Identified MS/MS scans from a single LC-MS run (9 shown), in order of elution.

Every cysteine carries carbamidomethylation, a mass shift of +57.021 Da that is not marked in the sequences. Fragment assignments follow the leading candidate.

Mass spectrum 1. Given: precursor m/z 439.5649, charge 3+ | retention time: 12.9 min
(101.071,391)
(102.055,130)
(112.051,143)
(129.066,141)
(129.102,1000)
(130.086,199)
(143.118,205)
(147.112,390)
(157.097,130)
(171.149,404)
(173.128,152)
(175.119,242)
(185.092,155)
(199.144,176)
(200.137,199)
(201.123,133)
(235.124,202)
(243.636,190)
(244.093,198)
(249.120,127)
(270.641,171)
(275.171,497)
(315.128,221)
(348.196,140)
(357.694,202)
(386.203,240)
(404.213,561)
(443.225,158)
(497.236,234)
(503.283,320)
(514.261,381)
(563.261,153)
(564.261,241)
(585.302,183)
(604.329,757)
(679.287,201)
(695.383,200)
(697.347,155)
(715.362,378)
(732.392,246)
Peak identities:
y(1) +K	147.112
y(3) +GA	275.171
y(4) +E	404.213
y(5) +V	503.283
y(6) +T	604.329
y(7) +Q	732.392
b(2) +AK	200.137
b(4) +DQ	443.225
b(5) +A	514.261
b(6) +A	585.302
y(1)-H2O	129.102
y(1)-NH3	130.086
y(2)-NH3	201.123
y(4)-H2O	386.203
y(7)-NH3	715.362
y(7)-H2O^2+	357.694
b(5)-NH3	497.236
b(5)-NH3^2+	249.120
GA internal	129.066
DQ internal	244.093
DQA internal	315.128
Imm-Q	101.071
Imm-E	102.055
Top candidate: AKDQAAQTVEGAK
Probability: 0.99
Other candidates: none in contention

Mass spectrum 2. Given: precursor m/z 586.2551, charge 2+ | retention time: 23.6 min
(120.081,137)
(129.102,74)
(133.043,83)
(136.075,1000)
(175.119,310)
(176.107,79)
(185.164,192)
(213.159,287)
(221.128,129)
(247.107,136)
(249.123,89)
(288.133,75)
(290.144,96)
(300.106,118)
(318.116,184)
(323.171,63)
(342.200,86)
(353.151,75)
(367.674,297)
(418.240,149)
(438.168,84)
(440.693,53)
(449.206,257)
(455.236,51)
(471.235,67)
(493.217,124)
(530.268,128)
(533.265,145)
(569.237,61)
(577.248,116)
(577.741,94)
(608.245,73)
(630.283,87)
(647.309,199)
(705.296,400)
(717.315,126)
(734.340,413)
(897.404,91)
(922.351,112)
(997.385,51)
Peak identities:
y(1) +R	175.119
y(2) +D	290.144
y(3) +K	418.240
y(4) +D	533.265
y(5) +N	647.309
y(6) +S	734.340
y(6)^2+	367.674
y(7) +Y	897.404
y(7)^2+	449.206
b(3) +[Gln->pyro-Glu]-QYY	438.168
b(8)	997.385
y(5)-NH3	630.283
y(6)-NH3	717.315
y(7)-NH3^2+	440.693
a(2)	247.107
p-H2O^2+	577.248
p-NH3^2+	577.741
Imm-Y	136.075
Top candidate: [Gln->pyro-Glu]-QYYSNDKDR
Probability: 0.99
Other candidates: none in contention

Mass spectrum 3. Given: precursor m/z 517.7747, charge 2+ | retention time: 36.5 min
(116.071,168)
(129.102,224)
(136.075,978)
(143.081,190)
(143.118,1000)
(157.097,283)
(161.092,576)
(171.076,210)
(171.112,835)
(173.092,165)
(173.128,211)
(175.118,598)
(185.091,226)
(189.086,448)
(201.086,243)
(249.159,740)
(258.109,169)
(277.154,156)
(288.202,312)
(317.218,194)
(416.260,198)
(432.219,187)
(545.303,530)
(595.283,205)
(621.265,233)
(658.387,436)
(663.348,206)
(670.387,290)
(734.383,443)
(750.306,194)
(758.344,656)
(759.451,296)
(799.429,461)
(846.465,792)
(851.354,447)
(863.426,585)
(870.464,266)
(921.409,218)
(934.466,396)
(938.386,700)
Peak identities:
y(1) +R	175.118
y(2) +L	288.202
y(3) +Q	416.260
y(4) +E	545.303
y(5) +L	658.387
y(7) +ST	846.465
b(2) +TS	189.086
b(2)-H2O	171.076
b(3)-H2O	258.109
a(2)	161.092
Top candidate: TSSTLEQLR
Probability: 0.90
Other candidates: none in contention
Looks chimeric with: VAEAM[Oxidation]EVLR, 2+, precursor 517.27. Ions: b(2) 171.112, y(5) 663.348, y(6) 734.383, y(7) 863.426, y(8) 934.466

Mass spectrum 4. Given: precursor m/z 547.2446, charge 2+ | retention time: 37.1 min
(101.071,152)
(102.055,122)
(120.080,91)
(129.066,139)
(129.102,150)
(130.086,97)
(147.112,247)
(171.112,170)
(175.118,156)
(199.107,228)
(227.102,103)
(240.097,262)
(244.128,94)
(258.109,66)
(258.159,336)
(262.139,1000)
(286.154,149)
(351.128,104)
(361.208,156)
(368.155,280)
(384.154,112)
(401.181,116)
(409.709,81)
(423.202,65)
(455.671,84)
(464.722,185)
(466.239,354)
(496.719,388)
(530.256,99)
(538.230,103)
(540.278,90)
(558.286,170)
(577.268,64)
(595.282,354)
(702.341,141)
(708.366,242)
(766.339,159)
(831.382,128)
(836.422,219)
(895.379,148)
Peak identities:
y(1) +R	175.118
y(3) +TM[Oxidation]	423.202
y(4) +D	538.230
y(6) +DI	766.339
y(7) +E	895.379
y(8)^2+ +P	496.719
b(2) +TP	199.107
y(6)-CH4SO	702.341
y(7)-CH4SO	831.382
y(8)-CH4SO^2+	464.722
a(2)	171.112
Imm-E	102.055
Top candidate: TPEDIDTM[Oxidation]R
Probability: 0.99
Other candidates: none in contention

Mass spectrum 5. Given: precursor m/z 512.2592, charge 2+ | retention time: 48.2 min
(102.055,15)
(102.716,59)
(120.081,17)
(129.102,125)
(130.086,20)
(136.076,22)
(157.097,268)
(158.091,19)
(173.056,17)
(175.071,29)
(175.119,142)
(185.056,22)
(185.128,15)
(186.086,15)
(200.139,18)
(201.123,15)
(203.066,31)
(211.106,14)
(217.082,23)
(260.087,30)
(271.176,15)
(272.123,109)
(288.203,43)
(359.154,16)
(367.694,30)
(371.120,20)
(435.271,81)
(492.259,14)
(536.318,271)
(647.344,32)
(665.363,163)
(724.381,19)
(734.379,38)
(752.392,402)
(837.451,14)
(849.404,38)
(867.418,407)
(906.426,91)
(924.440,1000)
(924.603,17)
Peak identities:
y(1) +R	175.119
y(2) +L	288.203
y(3) +F	435.271
y(4) +T	536.318
y(5) +E	665.363
y(6) +S	752.392
y(7) +D	867.418
y(8) +G	924.440
b(2) +VG	157.097
b(3) +D	272.123
b(4) +S	359.154
b(8)	849.404
y(1)-NH3	158.091
y(2)-NH3	271.176
y(5)-H2O	647.344
y(6)-H2O	734.379
y(6)-H2O^2+	367.694
y(8)-H2O	906.426
a(2)	129.102
GD internal	173.056
DS-CO internal	175.071
DS-H2O internal	185.056
DS internal	203.066
SE internal	217.082
GDS internal	260.087
Imm-E	102.055
Imm-F	120.081
Top candidate: VGDSETFLR
Probability: 0.99
Other candidates: none in contention

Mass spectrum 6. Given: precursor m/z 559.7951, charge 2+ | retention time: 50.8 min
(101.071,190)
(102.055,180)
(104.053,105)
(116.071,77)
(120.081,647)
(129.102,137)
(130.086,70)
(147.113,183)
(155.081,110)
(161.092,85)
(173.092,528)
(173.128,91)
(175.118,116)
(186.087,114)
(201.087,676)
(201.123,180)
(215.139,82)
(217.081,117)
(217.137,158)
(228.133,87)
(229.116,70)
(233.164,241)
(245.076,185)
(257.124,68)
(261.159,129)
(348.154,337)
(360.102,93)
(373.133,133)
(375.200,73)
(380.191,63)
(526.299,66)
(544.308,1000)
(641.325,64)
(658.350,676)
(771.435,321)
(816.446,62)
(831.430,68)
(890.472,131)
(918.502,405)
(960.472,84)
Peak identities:
y(1) +K	147.113
y(6)	544.308
y(7) +N	658.350
y(8) +L	771.435
y(9) +F	918.502
b(2) +AE	201.087
b(3) +F	348.154
y(1)-H2O	129.102
y(1)-NH3	130.086
y(6)-H2O	526.299
y(7)-NH3	641.325
a(2)	173.092
PG internal	155.081
LN internal	228.133
FL-CO internal	233.164
FL internal	261.159
FLN internal	375.200
Imm-E	102.055
Imm-F	120.081
Top candidate: AEFLNPGGSVK
Probability: 0.99
Other candidates: none in contention

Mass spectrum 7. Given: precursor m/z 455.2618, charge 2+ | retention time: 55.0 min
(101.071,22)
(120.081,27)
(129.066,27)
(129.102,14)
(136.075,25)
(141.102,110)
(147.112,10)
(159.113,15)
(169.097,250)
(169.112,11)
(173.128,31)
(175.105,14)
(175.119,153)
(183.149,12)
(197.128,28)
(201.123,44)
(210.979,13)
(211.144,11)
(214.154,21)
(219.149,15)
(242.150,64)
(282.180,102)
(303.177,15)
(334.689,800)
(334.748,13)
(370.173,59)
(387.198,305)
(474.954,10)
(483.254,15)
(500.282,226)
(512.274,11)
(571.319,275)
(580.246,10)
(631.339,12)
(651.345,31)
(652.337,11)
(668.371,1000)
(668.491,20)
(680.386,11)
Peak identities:
y(1) +R	175.119
y(3) +PD	387.198
y(4) +L	500.282
y(5) +A	571.319
y(6) +P	668.371
y(6)^2+	334.689
b(2) +GA	129.066
b(3) +I	242.150
y(3)-NH3	370.173
y(4)-NH3	483.254
y(6)-NH3	651.345
a(2)	101.071
a(3)	214.154
PA-CO internal	141.102
PA internal	169.097
IP-CO internal	183.149
IP internal	211.144
AIP internal	282.180
Top candidate: GAIPALPDR
Probability: 0.99
Other candidates: none in contention

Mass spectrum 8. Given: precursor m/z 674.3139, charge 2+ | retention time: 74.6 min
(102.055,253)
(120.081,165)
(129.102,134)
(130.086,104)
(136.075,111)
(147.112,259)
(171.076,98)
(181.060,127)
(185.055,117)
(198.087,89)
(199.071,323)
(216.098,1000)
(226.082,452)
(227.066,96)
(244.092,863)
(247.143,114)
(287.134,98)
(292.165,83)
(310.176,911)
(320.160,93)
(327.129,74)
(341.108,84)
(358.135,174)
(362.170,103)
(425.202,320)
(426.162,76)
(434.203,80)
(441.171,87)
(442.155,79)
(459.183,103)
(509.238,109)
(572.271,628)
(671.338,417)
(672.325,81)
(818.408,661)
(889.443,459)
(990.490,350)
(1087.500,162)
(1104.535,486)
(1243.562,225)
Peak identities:
y(1) +K	147.112
y(2) +Y	310.176
y(3) +D	425.202
y(4) +F	572.271
y(5) +V	671.338
y(6) +F	818.408
y(7) +A	889.443
y(8) +T	990.490
y(9) +N	1104.535
b(2) +NE	244.092
b(3) +N	358.135
b(4) +T	459.183
y(1)-H2O	129.102
y(1)-NH3	130.086
y(2)-H2O	292.165
y(9)-NH3	1087.500
b(2)-H2O	226.082
b(2)-NH3	227.066
b(3)-NH3	341.108
b(4)-H2O	441.171
b(4)-NH3	442.155
a(2)	216.098
FV internal	247.143
NTA internal	287.134
TAF internal	320.160
VFD internal	362.170
FDY internal	426.162
NTAF internal	434.203
FVFD internal	509.238
Imm-E	102.055
Imm-F	120.081
Imm-Y	136.075
Top candidate: NENTAFVFDYK
Probability: 0.99
Other candidates: none in contention

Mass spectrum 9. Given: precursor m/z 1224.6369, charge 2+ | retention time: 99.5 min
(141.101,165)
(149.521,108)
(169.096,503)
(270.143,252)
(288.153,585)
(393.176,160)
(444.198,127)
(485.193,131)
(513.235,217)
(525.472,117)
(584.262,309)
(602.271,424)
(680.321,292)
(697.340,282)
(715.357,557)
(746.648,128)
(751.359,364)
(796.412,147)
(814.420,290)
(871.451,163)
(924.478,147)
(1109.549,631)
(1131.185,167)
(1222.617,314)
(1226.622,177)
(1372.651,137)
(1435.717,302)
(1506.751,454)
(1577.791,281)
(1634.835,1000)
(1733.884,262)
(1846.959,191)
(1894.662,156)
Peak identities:
y(3) +MDK	393.176
y(6) +SSL	680.321
y(7) +A	751.359
y(11)	1109.549
y(12) +L	1222.617
y(14) +NV	1435.717
y(15) +A	1506.751
y(16) +A	1577.791
y(17) +G	1634.835
y(18) +V	1733.884
y(19) +L	1846.959
b(5)	444.198
b(7) +SA	602.271
b(8) +L	715.357
b(9) +V	814.420
b(10) +G	871.451
b(14)	1226.622
b(6)-H2O	513.235
b(7)-H2O	584.262
b(8)-H2O	697.340
b(9)-H2O	796.412
b(11)-H2O	924.478
SSL-H2O internal	270.143
SSL internal	288.153
Top candidate: SDVAASALVGAANVLGTTVASSLMDK
Probability: 0.90
Other candidates: none in contention

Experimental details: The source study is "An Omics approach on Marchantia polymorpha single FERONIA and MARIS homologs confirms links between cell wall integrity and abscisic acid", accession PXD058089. The sample is from Marchantia polymorpha. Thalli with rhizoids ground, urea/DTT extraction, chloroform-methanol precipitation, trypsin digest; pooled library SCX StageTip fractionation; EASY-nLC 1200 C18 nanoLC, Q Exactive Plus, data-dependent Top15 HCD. Sample conditions: run type: fraction series; material: thallus with rhizoids; pooled conditions: Tak-1, Tak-2, Mpfer-1, Mpmri-1; extract: strong cation exchange fractionation; fraction: SCX fraction 5. Digestion was done with trypsin. Note that the data were acquired on Q Exactive Plus with HCD fragmentation.